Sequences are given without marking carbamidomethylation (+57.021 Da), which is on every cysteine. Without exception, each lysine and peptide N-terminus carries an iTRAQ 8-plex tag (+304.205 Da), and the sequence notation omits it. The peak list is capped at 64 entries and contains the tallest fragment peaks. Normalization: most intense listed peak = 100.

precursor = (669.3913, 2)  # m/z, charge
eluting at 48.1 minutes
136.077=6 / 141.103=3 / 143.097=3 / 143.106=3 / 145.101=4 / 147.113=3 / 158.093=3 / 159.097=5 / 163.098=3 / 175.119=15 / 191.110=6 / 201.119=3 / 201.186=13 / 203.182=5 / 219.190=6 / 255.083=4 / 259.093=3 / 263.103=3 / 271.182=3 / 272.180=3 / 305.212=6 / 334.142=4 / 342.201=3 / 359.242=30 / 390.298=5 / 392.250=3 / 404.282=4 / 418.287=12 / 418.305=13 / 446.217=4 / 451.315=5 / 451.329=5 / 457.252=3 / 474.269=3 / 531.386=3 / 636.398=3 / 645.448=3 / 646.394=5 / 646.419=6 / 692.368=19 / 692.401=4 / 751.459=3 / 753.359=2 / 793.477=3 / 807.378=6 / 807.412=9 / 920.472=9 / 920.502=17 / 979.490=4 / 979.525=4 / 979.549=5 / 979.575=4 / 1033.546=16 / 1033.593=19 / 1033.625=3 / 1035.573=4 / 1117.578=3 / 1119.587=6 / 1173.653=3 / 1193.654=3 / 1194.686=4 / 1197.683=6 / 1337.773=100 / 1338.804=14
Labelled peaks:
- 158.093: y1-NH3
- 175.119: y1
- 271.182: y2-NH3
- 305.212: whole tag
- 334.142: internal DFA
- 359.242: y3
- 390.298: a1
- 418.305: b1
- 457.252: y4-NH3
- 474.269: y4
- 531.386: b2
- 646.419: b3
- 692.368: y6
- 793.477: b4
- 807.412: y7
- 920.472: y8
- 979.549: b6
- 1337.773: parent
Proposed peptide: LIDFADALR
Confidence in the match: 99%
Could also be: none close
Precursor error: +1.7 ppm | Share of listed intensity explained: 49% | Backbone bonds with an ion: 7 of 8 | Precursor neutral mass: 1336.768 Da | Order not fixed by the main ion series: A7-L8

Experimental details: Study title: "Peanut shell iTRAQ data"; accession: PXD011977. Sample: Arachis hypogaea. Sample details: run type: fraction series; material: shell; extract: high-pH reversed-phase peptide fraction; itraq channels: mixed treatment conditions. Proteins were subjected to digestion with trypsin. MS used: TripleTOF 5600.